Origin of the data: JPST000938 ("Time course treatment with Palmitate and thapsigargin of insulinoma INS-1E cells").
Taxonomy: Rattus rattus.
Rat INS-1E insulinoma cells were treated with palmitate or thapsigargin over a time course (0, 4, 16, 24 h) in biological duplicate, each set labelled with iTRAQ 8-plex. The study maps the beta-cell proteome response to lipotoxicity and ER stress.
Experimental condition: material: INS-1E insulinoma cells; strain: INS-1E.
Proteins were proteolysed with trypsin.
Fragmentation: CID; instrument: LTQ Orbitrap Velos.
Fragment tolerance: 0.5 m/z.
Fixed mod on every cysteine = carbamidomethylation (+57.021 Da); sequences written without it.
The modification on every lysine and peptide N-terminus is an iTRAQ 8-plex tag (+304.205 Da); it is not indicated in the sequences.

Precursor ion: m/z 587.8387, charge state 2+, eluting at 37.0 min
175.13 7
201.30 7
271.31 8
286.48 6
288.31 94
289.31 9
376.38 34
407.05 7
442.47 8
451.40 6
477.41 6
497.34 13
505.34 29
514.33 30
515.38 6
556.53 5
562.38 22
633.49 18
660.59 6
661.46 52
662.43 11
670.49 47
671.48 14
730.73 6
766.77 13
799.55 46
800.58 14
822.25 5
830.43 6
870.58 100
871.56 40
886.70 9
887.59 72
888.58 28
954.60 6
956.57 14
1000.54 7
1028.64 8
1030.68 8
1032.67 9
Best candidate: AEGVPELR
Confidence: 99%
Runners-up: none
Modifications: only the fixed ones
Elemental formula: C44[13C]7H87N14[15N]O16
Matched intensity: 67%
Bonds covered: 6 of 7
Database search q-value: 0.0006
Protein match: G protein-regulated inducer of neurite outgrowth 1 (Gprin1, A0A8I6AJM0)
Position in protein: 518-525
Stretches of unproven order: P5-E6
Fragment ions: y1 (175.13), y2-NH3 (271.31), y2 (288.31), b1 (376.38), a2 (477.41), y4-NH3 (497.34), b2 (505.34), y4 (514.33), y4 M+1 (515.38), b3 (562.38), a4 (633.49), b4 (661.46), b4 M+1 (662.43), y6 (670.49), y6 M+1 (671.48), y7 (799.55), y7 M+1 (800.58), b6 (887.59), b6 M+1 (888.58), b7 (1000.54)